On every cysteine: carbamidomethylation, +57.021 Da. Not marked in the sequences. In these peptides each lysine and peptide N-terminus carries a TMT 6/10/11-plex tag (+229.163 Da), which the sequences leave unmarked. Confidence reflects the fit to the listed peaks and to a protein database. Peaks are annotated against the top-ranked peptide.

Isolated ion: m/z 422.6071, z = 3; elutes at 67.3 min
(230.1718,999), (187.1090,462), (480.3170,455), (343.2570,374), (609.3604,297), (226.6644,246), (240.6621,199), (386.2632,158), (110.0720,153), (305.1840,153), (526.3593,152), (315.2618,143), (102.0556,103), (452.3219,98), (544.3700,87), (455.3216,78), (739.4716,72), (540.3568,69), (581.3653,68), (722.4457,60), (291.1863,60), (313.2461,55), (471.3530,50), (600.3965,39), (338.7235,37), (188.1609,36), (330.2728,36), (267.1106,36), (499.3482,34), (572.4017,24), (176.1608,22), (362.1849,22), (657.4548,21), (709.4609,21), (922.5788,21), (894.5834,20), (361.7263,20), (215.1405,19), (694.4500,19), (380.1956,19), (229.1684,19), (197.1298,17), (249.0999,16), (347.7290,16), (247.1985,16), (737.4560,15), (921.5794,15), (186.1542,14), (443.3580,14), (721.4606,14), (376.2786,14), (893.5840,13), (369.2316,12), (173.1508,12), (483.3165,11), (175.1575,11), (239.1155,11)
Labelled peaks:
| m/z | ion |
|---|---|
| 230.1718 | whole tag |
| 187.1090 | y2 |
| 480.3170 | b2 |
| 343.2570 | b1 |
| 609.3604 | b3 |
| 240.6621 | b2++ |
| 110.0720 | Imm-H |
| 305.1840 | b3++ |
| 526.3593 | y3-H2O |
| 315.2618 | a1 |
| 102.0556 | Imm-E |
| 452.3219 | a2 |
| 544.3700 | y3 |
| 455.3216 | int KP |
| 540.3568 | b5++ |
| 581.3653 | a3 |
| 722.4457 | b4 |
| 471.3530 | int LK |
| 600.3965 | int ELK |
| 267.1106 | int HE |
| 362.1849 | int HEL-H2O |
| 657.4548 | y4 |
| 361.7263 | b4++ |
| 694.4500 | a4 |
| 380.1956 | int HEL |
| 249.0999 | int HE-H2O |
| 737.4560 | int HELK |
| 443.3580 | int LK-CO |
| 239.1155 | int HE-CO |
Ranking: {"LHELKPA": "90%"}
Chemical formula: C53[13C]8H102N12[15N]2O14 | Monoisotopic mass: 1264.7909 Da | Precursor mass error: +6.8 ppm | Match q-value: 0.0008 | Protein: Large ribosomal subunit protein uL15 (rplO, B8G1Y5) | Residues: 3-9 | Protein's organism: Desulfitobacterium hafniense | Precursor neutral mass: 1264.799 Da | Cleavage: one end was not made by the enzyme

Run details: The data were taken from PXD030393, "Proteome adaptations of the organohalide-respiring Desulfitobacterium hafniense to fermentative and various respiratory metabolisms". The origin of the sample is Desulfitobacterium hafniense DCB-2. Sample conditions: strain: DCB-2; material: cells; extract: OFF-Gel peptide fraction; fraction: 09. The sample was digested using trypsin. MS/MS on Orbitrap Fusion Lumos, fragmentation by HCD.